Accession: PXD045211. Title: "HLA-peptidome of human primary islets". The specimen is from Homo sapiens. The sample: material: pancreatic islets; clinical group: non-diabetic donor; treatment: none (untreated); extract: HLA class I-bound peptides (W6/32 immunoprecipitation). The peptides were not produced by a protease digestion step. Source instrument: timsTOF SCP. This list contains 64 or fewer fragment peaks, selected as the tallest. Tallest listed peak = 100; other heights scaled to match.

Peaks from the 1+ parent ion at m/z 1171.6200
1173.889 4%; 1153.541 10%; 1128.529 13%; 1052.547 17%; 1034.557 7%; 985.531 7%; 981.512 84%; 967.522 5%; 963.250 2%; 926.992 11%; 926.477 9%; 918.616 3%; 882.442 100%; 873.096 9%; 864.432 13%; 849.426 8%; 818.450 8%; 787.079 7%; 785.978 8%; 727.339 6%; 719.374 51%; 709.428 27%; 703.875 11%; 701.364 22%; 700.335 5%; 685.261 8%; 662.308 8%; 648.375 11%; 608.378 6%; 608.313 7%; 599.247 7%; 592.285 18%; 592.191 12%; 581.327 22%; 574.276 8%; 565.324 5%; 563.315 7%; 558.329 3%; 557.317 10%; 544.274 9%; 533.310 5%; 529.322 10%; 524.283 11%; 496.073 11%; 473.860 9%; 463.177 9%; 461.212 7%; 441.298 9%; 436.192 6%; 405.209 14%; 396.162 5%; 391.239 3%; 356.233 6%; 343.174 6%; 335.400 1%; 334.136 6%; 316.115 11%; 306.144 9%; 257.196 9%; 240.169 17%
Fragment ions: 257.196: int. KK | 306.144: a3 | 334.136: b3 | 391.239: int. KYV | 405.209: int. FEK | 463.177: b4 | 533.310: int. FEKK | 563.315: y5-H2O | 581.327: y5 | 701.364: b6-H2O | 709.428: y6 | 719.374: b6 | 864.432: b7-H2O | 882.442: b7 | 967.522: y8-H2O | 981.512: b8 | 985.531: y8 | 1034.557: b9-H2O | 1052.547: b9
Putative IDs:
1) GEFEKKYVAT	99%
Elemental formula: C54H82N12O17; Calculated monoisotopic mass: 1170.5921 Da; Backbone bonds with an ion: 8 of 9; Protein match: GTP-binding nuclear protein Ran (RAN, P62826); Taxon: Homo sapiens; Measured neutral mass: 1170.613 Da